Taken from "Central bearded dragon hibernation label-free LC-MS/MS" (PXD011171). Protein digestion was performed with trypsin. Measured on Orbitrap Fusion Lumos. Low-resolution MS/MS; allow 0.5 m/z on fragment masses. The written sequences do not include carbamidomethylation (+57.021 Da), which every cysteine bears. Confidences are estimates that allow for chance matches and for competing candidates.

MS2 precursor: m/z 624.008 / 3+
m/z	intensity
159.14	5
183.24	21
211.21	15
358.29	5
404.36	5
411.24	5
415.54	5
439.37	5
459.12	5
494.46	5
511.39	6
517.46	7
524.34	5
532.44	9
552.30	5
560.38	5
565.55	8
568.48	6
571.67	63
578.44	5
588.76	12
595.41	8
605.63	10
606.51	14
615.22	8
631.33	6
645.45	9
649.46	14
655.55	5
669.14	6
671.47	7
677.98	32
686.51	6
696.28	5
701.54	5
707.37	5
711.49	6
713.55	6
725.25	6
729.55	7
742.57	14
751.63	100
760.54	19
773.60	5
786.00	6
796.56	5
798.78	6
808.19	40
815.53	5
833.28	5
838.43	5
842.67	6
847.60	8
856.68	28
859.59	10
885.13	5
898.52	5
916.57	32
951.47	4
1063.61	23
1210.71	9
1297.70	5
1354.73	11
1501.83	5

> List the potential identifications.
1. SAPLFGSFFGVDKIGTVK (confidence 99%)

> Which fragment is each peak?
517.46,y5
645.45,y6 +K
760.54,y7 +D
859.59,y8 +V
916.57,y9 +G
1063.61,y10 +F
532.44,y10++
1210.71,y11 +F
605.63,y11++
1297.70,y12 +S
649.46,y12++
1354.73,y13 +G
677.98,y13++
1501.83,y14 +F
751.63,y14++
808.19,y15++ +L
856.68,y16++ +P
571.67,y16+++
595.41,y17+++ +A
159.14,b2 +SA
898.52,y9-H2O
847.60,y16-H2O++
742.57,y14-H2O++ or y7-H2O

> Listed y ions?
y5, y6, y7, y8, y9, y10, y11, y12, y13, y14, y15, y16 and y17.

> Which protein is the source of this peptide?
Mitochondrial amidoxime reducing component 2-like (LOC110075368, A0A6J0T0T0), residues 309 to 326.

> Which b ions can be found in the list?
b2.